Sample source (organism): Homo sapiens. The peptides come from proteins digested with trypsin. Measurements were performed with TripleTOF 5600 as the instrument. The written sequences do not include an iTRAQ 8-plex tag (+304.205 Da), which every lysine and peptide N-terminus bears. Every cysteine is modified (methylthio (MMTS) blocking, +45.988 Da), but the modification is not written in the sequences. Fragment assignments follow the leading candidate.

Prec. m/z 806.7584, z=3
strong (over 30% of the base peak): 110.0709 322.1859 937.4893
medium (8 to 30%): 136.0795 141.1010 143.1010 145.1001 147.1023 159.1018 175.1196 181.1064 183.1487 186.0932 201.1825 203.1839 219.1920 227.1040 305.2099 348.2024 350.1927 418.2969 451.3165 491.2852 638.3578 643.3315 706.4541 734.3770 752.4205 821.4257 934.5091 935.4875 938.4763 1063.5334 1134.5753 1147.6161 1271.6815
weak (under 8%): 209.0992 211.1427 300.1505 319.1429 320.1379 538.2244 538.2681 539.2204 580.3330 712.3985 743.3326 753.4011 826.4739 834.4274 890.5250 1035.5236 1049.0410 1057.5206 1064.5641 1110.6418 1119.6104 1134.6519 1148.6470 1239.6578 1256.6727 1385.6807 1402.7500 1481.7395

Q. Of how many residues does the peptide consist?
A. Residues: 18.

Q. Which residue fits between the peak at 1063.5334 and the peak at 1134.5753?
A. Gap 71.0419: alanine (A), residue mass 71.0371.

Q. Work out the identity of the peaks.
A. 175.1196 (y1), 322.1859 (y2), 538.2681 (y4), 734.3770 (y6), 821.4257 (y7), 934.5091 (y8), 1063.5334 (y9), 1134.5753 (y10), 491.2852 (b1), 638.3578 (b2), 937.4893 (b5), 1147.6161 (b7), 1049.0410 (b16^2), 834.4274 (b12-17^2), 183.1487 (int(PI-28)), 211.1427 (int(PI)), 348.2024 (int(PIH)), 110.0709 (imm H), 305.2099 (whole tag)

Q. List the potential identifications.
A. WFNGQPIHAELSPVTDFR [confident, 99%]